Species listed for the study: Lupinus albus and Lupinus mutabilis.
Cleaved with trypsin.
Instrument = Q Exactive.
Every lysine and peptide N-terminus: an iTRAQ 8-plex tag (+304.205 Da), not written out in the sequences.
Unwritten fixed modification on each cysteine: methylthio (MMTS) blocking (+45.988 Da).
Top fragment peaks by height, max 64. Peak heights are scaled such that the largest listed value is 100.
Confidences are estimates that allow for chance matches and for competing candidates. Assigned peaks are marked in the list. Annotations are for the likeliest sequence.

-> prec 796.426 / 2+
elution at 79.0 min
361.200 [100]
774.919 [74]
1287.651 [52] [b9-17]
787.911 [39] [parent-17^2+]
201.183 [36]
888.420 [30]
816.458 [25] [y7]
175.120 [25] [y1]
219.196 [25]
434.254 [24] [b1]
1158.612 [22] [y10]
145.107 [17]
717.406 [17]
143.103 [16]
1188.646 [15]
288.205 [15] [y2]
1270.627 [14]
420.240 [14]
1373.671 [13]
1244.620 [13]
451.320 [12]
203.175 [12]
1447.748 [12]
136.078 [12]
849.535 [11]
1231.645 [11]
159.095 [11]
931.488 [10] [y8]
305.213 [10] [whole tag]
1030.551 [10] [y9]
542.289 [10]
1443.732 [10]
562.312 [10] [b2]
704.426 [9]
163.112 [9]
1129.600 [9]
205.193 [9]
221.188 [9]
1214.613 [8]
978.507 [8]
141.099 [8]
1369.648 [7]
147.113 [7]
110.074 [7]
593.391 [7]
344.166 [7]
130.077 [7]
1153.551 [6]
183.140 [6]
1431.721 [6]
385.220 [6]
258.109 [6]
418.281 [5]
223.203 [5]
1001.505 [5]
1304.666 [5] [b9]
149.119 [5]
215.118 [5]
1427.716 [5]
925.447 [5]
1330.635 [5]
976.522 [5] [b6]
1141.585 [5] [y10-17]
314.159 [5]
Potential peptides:
* EQVDSLAQELR, 0.90
Calculated monoisotopic mass: 1590.8520 Da; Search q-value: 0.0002